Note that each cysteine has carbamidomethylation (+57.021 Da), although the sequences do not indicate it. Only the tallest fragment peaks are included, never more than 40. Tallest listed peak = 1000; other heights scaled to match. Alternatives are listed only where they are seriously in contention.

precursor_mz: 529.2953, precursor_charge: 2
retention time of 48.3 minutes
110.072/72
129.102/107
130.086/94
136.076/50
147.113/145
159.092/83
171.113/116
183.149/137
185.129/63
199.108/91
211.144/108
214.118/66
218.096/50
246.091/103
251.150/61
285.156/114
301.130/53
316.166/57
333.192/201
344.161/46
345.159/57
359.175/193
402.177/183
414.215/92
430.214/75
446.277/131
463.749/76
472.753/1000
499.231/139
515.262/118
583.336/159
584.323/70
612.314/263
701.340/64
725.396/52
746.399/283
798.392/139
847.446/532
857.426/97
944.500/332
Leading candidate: LPTYHLWK, probability 99%
Elemental formula: C53H76N12O11; Calculated mass: 1056.5757 Da; Error: +0.4 ppm; Matched intensity: 84%; Protein's organism: Homo sapiens; Stretches of unproven order: none
Fragment annotation: {"y7++": 472.75, "y6": 847.45, "y7": 944.50, "y5": 746.40, "b5": 612.31, "y2": 333.19, "TYH internal": 402.18, "y4": 583.34, "y1": 147.11, "PTYH internal": 499.23, "PTYHLW internal": 798.39, "a2": 183.15, "y3": 446.28, "TYHL internal": 515.26, "PT-CO internal": 171.11, "b2": 211.14, "y1-H2O": 129.10, "y1-NH3": 130.09, "YHL internal": 414.22, "PT internal": 199.11, "immonium W": 159.09, "y7-H2O++": 463.75, "immonium H": 110.07, "a5": 584.32, "HL internal": 251.15, "y2-NH3": 316.17, "YH internal": 301.13, "b6": 725.40, "immonium Y": 136.08}

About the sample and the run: Species: Homo sapiens. Precursors were fragmented using HCD.